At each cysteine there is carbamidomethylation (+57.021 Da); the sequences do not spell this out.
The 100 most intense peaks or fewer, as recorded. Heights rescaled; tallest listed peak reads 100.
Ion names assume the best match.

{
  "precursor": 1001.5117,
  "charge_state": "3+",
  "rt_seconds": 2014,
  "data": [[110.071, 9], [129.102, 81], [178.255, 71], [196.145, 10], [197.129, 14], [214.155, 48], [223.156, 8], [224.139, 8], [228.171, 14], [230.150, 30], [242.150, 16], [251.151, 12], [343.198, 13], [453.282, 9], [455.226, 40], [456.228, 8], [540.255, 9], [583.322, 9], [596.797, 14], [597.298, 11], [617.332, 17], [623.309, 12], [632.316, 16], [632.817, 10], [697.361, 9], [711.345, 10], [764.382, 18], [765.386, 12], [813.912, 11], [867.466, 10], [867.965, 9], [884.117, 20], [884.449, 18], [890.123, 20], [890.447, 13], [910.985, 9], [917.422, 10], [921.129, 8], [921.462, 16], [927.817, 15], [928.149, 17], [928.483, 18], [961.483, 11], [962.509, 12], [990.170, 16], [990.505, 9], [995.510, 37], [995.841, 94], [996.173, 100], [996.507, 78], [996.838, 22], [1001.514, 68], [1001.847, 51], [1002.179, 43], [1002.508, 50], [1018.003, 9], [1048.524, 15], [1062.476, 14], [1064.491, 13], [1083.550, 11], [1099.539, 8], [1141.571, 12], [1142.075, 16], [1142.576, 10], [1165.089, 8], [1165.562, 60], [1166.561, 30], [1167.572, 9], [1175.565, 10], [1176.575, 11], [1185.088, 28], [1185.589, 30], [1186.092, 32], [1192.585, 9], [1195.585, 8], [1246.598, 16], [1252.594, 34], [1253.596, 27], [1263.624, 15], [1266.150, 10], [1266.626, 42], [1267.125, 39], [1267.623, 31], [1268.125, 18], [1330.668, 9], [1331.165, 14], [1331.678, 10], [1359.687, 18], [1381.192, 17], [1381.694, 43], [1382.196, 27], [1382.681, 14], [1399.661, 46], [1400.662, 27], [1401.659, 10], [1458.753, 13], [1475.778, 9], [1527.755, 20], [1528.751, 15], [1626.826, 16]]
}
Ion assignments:
455.226: y4+
583.322: y5+ +K
697.361: y6+ +N
1165.562: y10+
1252.594: y11+ +S
1399.661: y12+ +F
1527.755: y13+ +K
764.382: y13++
1626.826: y14+ +V
813.912: y14++
962.509: y17++ +LAI
1141.571: y21++
1185.088: y22++ +S
1266.626: y23++ +Y
1330.668: y24++ +K
1381.192: y25++ +T
921.129: y25+++
242.150: b2+ +QI
343.198: b3+ +T
540.255: b10++
1192.585: b11+ +L
596.797: b11++
1263.624: b12+ +A
632.316: b12++
1475.778: b14+ +IV
1176.575: y22-NH3++
224.139: b2-H2O+
453.282: b4-H2O+
617.332: b5-NH3+
1062.476: b10-NH3+
1175.565: b11-NH3+
1246.598: b12-NH3+
623.309: b12-H2O++
1359.687: b13-NH3+
1458.753: b14-NH3+
867.466: b16-NH3++
910.985: b17-NH3++
214.155: a2+
995.510: precursor-H2O+++
995.841: precursor-NH3+++
1001.514: precursor+++
223.156: HI-CO internal
228.171: VK internal
230.150: TK internal
251.151: HI internal
711.345: PNEQNK internal
110.071: H immonium
456.228: y4+ iso1
597.298: b11++ iso1
632.817: b12++ iso1
867.965: b16-NH3++ iso1
921.462: y25+++ iso1
996.173: precursor-NH3+++ iso1
996.507: precursor-NH3+++ iso2
996.838: precursor-NH3+++ iso3
1001.847: precursor+++ iso1
1002.179: precursor+++ iso2
1002.508: precursor+++ iso3
1142.075: y21++ iso1
1142.576: y21++ iso2
1166.561: y10+ iso1
1167.572: y10+ iso2
1185.589: y22++ iso1
1186.092: y22++ iso2
1253.596: y11+ iso1
1267.125: y23++ iso1
1267.623: y23++ iso2
1268.125: y23++ iso3
1331.165: y24++ iso1
1381.694: y25++ iso1
1382.196: y25++ iso2
1400.662: y12+ iso1
1401.659: y12+ iso2
1528.751: y13+ iso1
Suggested sequence: QITKYSGEGDLAIVKFSPNEQNKHIGE
Probability correct: 0.99
Calculated monoisotopic mass: 3001.5145 Da
Mass error: -0.4 ppm
Share of listed intensity explained: 79%
Backbone bonds with an ion: 16 of 26
Protein match: Glutamyl endopeptidase (sspA, P0C1U8)
Organism: Staphylococcus aureus
Residues whose order the peaks leave open: Q1-I2, G7-D10, P18-Q21, H24-E27

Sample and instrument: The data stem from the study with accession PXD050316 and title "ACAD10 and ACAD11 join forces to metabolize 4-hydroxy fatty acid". Material from Homo sapiens was analysed. Conditions of this sample: material: cell lysate affinity pull-down; extract: anti-HA pull-down. Digestion of the proteins employed Glu-C. Mass spectrometer Orbitrap Fusion Lumos, fragmentation HCD.